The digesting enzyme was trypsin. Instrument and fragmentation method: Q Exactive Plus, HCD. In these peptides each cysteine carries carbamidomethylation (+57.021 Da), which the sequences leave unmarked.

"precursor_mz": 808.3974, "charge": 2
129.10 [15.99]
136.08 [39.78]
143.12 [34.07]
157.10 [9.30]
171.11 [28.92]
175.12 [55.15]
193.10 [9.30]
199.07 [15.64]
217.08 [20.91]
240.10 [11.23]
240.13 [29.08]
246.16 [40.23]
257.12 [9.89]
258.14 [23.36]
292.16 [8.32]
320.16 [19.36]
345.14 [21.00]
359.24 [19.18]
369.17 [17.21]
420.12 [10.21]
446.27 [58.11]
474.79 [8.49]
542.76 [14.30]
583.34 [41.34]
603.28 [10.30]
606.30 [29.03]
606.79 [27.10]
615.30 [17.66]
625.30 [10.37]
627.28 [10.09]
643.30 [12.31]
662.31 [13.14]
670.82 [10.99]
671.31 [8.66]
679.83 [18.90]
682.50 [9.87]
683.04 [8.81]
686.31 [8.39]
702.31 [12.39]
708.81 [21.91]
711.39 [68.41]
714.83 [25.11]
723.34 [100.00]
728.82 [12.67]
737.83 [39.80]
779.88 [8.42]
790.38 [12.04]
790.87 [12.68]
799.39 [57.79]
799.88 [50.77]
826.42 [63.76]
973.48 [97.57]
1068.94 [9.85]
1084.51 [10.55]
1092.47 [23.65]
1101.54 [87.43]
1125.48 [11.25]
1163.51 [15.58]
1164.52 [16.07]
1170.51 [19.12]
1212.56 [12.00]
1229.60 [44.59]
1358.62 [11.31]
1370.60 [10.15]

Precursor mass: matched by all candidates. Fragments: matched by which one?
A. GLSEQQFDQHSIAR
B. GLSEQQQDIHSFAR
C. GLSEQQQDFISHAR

Option A: GLSEQQFDQHSIAR. The matched b and y ions number 18 for A, 12 for B and 13 for C.

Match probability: 0.99
What each peak is:
175.12 → y1
246.16 → y2
359.24 → y3
446.27 → y4
711.39 → y6
826.42 → y7
973.48 → y8
1101.54 → y9
1229.60 → y10
615.30 → y10 2+
679.83 → y11 2+
723.34 → y12 2+
779.88 → y13 2+
171.11 → b2
258.14 → b3
643.30 → b6
790.38 → b7
1170.51 → b10
1084.51 → y9-NH3
542.76 → y9-NH3 2+
606.30 → y10-H2O 2+
606.79 → y10-NH3 2+
670.82 → y11-H2O 2+
671.31 → y11-NH3 2+
714.83 → y12-NH3 2+
240.13 → b3-H2O
369.17 → b4-H2O
625.30 → b6-H2O
143.12 → a2
799.39 → precursor-H2O 2+
799.88 → precursor-NH3 2+
199.07 → internal-SE-H2O
217.08 → internal-SE
257.12 → internal-QQ
345.14 → internal-SEQ